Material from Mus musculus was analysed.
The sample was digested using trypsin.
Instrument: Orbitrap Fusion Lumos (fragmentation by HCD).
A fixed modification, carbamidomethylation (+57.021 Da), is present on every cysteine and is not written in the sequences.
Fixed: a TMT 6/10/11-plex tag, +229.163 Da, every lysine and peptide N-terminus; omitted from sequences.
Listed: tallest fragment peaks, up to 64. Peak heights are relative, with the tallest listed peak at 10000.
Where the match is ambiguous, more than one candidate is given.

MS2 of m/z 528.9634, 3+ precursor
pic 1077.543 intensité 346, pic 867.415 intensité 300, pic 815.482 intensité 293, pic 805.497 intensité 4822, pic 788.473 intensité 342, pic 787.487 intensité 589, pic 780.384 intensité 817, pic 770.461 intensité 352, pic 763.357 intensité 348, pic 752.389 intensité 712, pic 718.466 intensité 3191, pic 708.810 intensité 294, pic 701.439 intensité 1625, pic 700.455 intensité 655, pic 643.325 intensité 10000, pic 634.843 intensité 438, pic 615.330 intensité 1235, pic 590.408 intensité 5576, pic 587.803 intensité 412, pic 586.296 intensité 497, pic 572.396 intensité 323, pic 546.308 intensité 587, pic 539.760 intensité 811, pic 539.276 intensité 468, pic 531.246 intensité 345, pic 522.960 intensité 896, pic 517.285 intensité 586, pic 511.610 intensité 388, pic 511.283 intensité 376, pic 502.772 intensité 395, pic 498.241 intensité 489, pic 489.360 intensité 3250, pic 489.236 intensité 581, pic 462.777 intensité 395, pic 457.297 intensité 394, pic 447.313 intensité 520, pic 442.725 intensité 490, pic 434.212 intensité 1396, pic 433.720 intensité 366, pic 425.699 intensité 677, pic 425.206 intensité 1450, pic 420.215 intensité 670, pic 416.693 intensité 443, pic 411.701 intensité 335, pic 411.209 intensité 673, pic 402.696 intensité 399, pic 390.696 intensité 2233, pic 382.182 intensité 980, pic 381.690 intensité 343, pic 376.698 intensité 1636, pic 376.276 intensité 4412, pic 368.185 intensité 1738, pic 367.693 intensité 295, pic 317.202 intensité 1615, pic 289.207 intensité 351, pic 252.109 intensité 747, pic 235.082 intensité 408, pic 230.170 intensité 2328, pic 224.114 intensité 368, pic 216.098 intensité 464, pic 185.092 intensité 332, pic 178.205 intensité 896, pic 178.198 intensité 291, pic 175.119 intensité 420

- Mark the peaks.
  216.098	SQ internal
224.114	NH-CO internal
230.170	intact tag
252.109	NH internal
289.207	a1
317.202	b1
376.276	y1
381.690	b5-H2O(2+)
382.182	b5-NH3(2+)
390.696	b5(2+)
425.206	b6-H2O(2+)
425.699	b6-NH3(2+)
434.212	b6(2+)
462.777	y6-H2O(2+)
489.236	b7-H2O(2+)
489.360	y2
498.241	b7(2+)
522.960	precursor-H2O(3+)
539.760	b8-H2O(2+)
572.396	y3-H2O
590.408	y3
615.330	a4
634.843	y9(2+)
643.325	b4
700.455	y4-H2O
701.439	y4-NH3
718.466	y4
752.389	a5
763.357	b5-NH3
780.384	b5
787.487	y5-H2O
788.473	y5-NH3
805.497	y5
867.415	b6

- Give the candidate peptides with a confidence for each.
  SPDNHSQTLK (0.99)

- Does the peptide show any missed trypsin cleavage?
  No, none.

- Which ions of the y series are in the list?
  y1, y2, y3, y4, y5 and y9.